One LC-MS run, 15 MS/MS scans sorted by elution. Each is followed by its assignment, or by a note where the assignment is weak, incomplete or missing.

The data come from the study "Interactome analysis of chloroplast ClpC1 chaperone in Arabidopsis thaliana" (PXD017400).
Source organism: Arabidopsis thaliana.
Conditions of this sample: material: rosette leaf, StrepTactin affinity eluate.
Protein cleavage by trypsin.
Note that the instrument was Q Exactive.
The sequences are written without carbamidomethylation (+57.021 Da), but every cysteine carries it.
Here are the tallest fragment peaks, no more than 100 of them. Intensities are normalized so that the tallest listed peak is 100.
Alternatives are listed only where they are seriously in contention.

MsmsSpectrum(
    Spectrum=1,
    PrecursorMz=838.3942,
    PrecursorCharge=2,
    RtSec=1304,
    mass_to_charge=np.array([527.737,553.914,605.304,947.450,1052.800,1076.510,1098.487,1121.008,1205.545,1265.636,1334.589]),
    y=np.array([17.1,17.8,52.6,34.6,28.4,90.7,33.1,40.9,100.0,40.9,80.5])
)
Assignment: LEVEEEENVTQSNR - 90%
Modifications: none; Chemical formula: C67H110N20O30; Calculated monoisotopic mass: 1674.7697 Da; Mass error: +2.5 ppm; Observed mass: 1674.774 Da
Annotation:
605.30: y5
947.45: y8
1076.51: y9
1205.55: y10
1334.59: y11

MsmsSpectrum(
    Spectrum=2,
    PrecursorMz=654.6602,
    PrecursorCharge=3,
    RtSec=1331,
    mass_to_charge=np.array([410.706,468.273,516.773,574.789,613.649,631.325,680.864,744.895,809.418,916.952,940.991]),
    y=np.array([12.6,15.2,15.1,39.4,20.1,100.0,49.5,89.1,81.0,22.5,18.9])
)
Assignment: ESQEQVLSLSASQREDR - 90%
Modifications: none; Chemical formula: C78H132N26O33; Calculated monoisotopic mass: 1960.9450 Da; Mass error: +7.0 ppm; Observed mass: 1960.959 Da
Annotation:
574.79: y10++
631.33: y11++
680.86: y12++
744.90: y13++
809.42: y14++
916.95: y16++

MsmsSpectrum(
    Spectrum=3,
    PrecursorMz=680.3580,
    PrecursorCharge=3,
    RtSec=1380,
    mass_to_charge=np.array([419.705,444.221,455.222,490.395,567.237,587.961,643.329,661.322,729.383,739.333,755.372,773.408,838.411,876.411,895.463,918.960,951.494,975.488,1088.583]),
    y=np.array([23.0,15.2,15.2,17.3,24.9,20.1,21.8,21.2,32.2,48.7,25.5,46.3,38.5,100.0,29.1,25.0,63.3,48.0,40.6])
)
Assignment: HLGDTSQVLLVTNDRENK - 90%
Modifications: none; Chemical formula: C85H143N27O31; Calculated monoisotopic mass: 2038.0443 Da; Mass error: +3.8 ppm; Observed mass: 2038.052 Da
Annotation:
419.71: b8++
661.32: y5
739.33: b7
838.41: b8
876.41: y7
951.49: b9
975.49: y8
1088.58: y9

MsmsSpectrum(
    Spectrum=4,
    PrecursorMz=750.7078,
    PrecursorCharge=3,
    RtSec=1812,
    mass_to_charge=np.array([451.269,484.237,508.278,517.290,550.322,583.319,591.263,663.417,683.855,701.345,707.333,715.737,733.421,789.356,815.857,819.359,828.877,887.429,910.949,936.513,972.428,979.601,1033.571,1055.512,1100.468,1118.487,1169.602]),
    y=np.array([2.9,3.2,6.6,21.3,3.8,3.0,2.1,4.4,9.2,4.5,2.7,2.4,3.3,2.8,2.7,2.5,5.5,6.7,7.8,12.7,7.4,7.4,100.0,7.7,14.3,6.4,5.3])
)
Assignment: DSQGQNKDSASVPGTDIVLYR - 90%
Modifications: none; Chemical formula: C94H152N28O36; Calculated monoisotopic mass: 2249.0924 Da; Mass error: +4.1 ppm; Observed mass: 2249.102 Da
Annotation:
451.27: y3
508.28: y9-H2O++
517.29: y9++
663.42: y5
936.51: y8
1033.57: y9
1100.47: b11-H2O
1118.49: b11

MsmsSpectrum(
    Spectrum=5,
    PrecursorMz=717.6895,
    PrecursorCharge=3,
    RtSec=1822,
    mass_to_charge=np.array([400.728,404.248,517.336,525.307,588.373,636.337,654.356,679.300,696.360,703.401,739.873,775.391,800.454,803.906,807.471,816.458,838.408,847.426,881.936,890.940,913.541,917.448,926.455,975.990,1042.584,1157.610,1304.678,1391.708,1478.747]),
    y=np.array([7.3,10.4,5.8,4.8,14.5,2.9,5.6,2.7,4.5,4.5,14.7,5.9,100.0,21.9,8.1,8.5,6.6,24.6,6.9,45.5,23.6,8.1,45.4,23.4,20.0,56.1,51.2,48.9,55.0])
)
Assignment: AEVASSGASSFDELPDALKEK - 99%
Modifications: none; Chemical formula: C92H147N23O36; Calculated monoisotopic mass: 2150.0379 Da; Mass error: +4.1 ppm; Observed mass: 2150.047 Da
Annotation:
400.73: y7++
404.25: y3
517.34: y4
525.31: PDALK internal
588.37: y5
696.36: y12++
703.40: y6
739.87: y13++
775.39: y14++
800.45: y7
803.91: y15++
838.41: y16-H2O++
847.43: y16++
881.94: y17-H2O++
890.94: y17++
913.54: y8
917.45: y18-H2O++
926.46: y18++
975.99: y19++
1042.58: y9
1157.61: y10
1304.68: y11
1391.71: y12
1478.75: y13

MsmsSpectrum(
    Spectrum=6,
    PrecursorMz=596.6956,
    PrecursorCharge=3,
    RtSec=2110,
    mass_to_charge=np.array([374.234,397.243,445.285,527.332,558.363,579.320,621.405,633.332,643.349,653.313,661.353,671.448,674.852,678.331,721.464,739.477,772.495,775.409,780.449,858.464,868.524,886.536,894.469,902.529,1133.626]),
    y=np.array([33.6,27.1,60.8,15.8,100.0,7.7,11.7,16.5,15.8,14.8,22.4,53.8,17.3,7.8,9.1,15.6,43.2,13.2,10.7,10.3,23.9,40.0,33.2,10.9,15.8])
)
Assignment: LKPTVVTYNTLLAGLGK - 90%
Modifications: none; Chemical formula: C83H142N20O23; Calculated monoisotopic mass: 1787.0557 Da; Mass error: +5.2 ppm; Observed mass: 1787.065 Da
Annotation:
374.23: y4
397.24: PTVV internal
445.29: y5
558.36: y6
621.41: b6-NH3
661.35: PTVVTY internal
671.45: y7
721.46: b7-H2O
739.48: b7
772.50: y8
868.52: y9-H2O
886.54: y9
902.53: b8
1133.63: y11-NH3

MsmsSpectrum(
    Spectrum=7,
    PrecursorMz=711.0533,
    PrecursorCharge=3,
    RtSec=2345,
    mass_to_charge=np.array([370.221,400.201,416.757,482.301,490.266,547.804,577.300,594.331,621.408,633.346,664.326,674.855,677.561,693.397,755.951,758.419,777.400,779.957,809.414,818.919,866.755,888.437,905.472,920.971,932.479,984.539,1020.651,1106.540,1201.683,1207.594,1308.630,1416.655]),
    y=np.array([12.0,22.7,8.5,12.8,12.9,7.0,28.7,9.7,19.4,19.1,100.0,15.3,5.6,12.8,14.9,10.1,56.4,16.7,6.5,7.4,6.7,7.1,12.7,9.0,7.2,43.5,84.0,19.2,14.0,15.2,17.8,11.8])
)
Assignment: LANALQVLTTSNQLSSSLDR - 90%
Modifications: none; Chemical formula: C89H155N27O33; Calculated monoisotopic mass: 2130.1281 Da; Mass error: +4.7 ppm; Observed mass: 2130.138 Da
Annotation:
490.27: y4
577.30: y5
594.33: b6-NH3
664.33: y6
693.40: b7-NH3
777.40: y7
888.44: y8-NH3
905.47: y8
1106.54: y10
1207.59: y11
1308.63: y12

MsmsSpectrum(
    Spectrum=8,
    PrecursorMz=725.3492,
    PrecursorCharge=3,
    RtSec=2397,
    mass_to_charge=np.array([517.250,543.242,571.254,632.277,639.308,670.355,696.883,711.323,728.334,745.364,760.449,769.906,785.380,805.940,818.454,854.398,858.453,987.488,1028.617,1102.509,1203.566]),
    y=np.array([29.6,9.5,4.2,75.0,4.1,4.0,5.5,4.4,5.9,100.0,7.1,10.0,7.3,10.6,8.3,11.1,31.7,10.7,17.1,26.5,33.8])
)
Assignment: NADIELESVTDEIIDNNGGR - 90%
Modifications: none; Chemical formula: C88H144N26O38; Calculated monoisotopic mass: 2173.0135 Da; Mass error: +5.6 ppm; Observed mass: 2173.026 Da
Annotation:
517.25: y5
543.24: b5
632.28: y6
639.31: b6-NH3
728.33: y7-NH3
745.36: y7
785.38: b7
854.40: b8-H2O
858.45: y8
987.49: y9
1102.51: y10
1203.57: y11

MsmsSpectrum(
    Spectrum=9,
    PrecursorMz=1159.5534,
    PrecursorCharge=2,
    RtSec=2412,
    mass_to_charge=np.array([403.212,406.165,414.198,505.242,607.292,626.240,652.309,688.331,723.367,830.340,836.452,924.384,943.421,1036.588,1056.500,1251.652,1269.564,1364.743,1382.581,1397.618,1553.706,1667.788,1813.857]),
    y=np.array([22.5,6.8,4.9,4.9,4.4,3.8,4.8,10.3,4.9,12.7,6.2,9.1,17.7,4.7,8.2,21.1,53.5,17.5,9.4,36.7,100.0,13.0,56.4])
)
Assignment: AYGNVFIGVQPTFGYEGDPMR - 90%
Modifications: none; Chemical formula: C106H152N26O31S; Calculated monoisotopic mass: 2317.0838 Da; Mass error: +3.7 ppm; Observed mass: 2317.092 Da
Annotation:
403.21: y3
505.24: b5
652.31: b6
924.38: y8
1269.56: y11
1397.62: y12
1553.71: y14
1813.86: y16

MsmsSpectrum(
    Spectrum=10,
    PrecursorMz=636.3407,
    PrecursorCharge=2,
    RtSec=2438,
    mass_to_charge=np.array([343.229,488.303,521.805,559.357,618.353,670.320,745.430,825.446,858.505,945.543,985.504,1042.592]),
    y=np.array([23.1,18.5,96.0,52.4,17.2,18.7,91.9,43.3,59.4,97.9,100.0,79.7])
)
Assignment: GGDPSLWADLLK - 90%
Modifications: none; Chemical formula: C58H90N14O18; Calculated monoisotopic mass: 1270.6558 Da; Mass error: +8.7 ppm; Observed mass: 1270.667 Da
Annotation:
488.30: y4
521.81: y9++
670.32: PSLWAD internal
745.43: y6
858.51: y7
945.54: y8
1042.59: y9

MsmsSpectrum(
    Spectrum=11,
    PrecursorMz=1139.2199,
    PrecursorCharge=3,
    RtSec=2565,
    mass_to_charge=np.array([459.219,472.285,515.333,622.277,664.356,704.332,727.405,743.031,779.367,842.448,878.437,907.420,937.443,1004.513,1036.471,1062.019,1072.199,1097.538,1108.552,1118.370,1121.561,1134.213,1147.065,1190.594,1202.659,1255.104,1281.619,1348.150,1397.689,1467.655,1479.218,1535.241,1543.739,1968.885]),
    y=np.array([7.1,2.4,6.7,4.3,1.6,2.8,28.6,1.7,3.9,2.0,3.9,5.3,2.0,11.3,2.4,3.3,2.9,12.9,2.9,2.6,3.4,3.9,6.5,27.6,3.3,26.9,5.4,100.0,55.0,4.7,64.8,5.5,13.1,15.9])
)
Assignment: SDKQYVWESVADSSSYLIREETDPDNILR - 90%
Modifications: none; Chemical formula: C148H227N39O54; Calculated monoisotopic mass: 3414.6216 Da; Mass error: +4.8 ppm; Observed mass: 3414.638 Da
Annotation:
459.22: b4
515.33: y4
622.28: b5
704.33: b6-NH3
727.41: y6
842.45: y7
907.42: b7
1004.51: y17++
1036.47: b8
1062.02: y18++
1097.54: y19++
1147.07: y20++
1190.59: y21++
1255.10: y22++
1348.15: y23++
1397.69: y24++
1479.22: y25++

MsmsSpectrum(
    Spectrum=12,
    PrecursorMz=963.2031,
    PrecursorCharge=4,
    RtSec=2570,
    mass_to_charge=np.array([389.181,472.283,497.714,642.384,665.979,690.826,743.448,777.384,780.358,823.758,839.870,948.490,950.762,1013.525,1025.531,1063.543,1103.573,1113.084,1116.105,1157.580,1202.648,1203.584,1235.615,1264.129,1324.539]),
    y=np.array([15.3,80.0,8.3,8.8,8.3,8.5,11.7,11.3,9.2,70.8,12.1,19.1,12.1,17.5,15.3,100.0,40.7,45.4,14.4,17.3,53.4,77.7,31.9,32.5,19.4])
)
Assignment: EM[Oxidation]SKAESETGEEGPM[Oxidation]VTESDIQHIVSSWTGIPVEK - 90%
Modifications: oxidation on M2 and oxidation on M15; Chemical formula: C162H257N41O63S2; Calculated monoisotopic mass: 3848.7608 Da; Mass error: +5.8 ppm; Observed mass: 3848.783 Da
Annotation:
472.28: y4
642.38: y6
743.45: y7
823.76: y22+++
948.49: y17++
1063.54: y19++
1103.57: y10
1113.08: y20++
1202.65: y11
1324.54: b12

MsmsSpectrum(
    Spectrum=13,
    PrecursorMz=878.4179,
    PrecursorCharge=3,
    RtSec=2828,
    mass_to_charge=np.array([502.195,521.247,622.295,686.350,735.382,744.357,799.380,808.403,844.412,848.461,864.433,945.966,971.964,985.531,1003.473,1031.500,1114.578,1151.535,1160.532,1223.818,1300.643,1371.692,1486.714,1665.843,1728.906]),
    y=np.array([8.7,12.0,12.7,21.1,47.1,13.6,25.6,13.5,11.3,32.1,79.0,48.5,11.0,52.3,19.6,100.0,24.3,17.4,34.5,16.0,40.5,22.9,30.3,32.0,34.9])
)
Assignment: LAEEEGNYLQDAWEHILTCVSR - 99%
Modifications: only the fixed ones; Chemical formula: C114H173N31O39S; Calculated monoisotopic mass: 2632.2228 Da; Mass error: +3.5 ppm; Observed mass: 2632.232 Da
Annotation:
502.20: DAWE internal
521.25: y4
622.30: y5
686.35: y11++
735.38: y6
799.38: y13-NH3++
848.46: y7
864.43: y14++
945.97: y15++
985.53: y8
1031.50: y17++
1114.58: y9
1151.54: y19-H2O++
1160.53: y19++
1300.64: y10
1371.69: y11
1486.71: y12

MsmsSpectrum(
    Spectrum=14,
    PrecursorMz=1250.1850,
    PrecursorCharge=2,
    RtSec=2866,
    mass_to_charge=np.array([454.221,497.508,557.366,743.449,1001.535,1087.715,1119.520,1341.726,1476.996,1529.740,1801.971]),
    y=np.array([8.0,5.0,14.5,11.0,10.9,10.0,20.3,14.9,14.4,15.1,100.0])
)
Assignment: QTLAGLNPYSIQLVEEWPLISK - 60%
Observed mass: 2498.355 Da
Annotation:
454.22: b5-NH3
557.37: y5
743.45: y6
1001.54: y8
1341.73: y11
1801.97: y15

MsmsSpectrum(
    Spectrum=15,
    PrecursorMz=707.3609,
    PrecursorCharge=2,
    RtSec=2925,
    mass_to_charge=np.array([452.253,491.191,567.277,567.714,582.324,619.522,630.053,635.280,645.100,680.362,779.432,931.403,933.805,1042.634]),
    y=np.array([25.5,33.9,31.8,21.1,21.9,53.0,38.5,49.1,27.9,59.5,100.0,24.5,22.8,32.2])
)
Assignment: [Gln->pyro-Glu]-QFYNVVIDTFGK - 90%
Modifications: cyclisation to pyroglutamate on the N-terminus; Chemical formula: C68H96N14O19; Calculated monoisotopic mass: 1412.6976 Da; Mass error: +6.8 ppm; Observed mass: 1412.707 Da
Annotation:
452.25: y4
567.28: y5
635.28: b5
680.36: y6
779.43: y7